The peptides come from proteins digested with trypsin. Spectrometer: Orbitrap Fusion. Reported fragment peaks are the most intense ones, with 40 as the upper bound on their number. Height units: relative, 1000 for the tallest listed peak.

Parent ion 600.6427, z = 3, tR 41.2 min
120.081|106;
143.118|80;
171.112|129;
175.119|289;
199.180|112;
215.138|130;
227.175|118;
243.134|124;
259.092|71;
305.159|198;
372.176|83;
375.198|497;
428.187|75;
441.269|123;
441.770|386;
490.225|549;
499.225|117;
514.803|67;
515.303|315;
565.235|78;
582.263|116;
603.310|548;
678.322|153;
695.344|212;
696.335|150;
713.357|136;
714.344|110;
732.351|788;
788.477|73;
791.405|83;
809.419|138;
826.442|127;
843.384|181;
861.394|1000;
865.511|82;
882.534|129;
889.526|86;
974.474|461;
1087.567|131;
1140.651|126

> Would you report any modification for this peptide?
No modifications to list.

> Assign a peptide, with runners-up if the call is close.
1. ANQNATILLEELDAER, 99%

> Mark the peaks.
y_1 (175.119) | IL-CO internal (199.180) | TI internal (215.138) | IL internal (227.175) | LE internal (243.134) | EE internal (259.092) | LEE internal (372.176) | y_3 (375.198) | b_4 (428.187) | y_4 (490.225) | b_5 (499.225) | b_6-H2O (582.263) | y_5 (603.310) | b_7-H2O (695.344) | b_7-NH3 (696.335) | b_7 (713.357) | y_6-H2O (714.344) | y_6 (732.351) | b_8-NH3 (809.419) | b_8 (826.442) | y_7-H2O (843.384) | y_7 (861.394) | y_8 (974.474) | y_9 (1087.567)

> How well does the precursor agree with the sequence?
That is an error of +0.1 ppm, since the calculated m/z is 600.6426.

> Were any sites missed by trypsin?
None were missed.

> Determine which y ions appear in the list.
y1, y3, y4, y5, y6, y7, y8 and y9.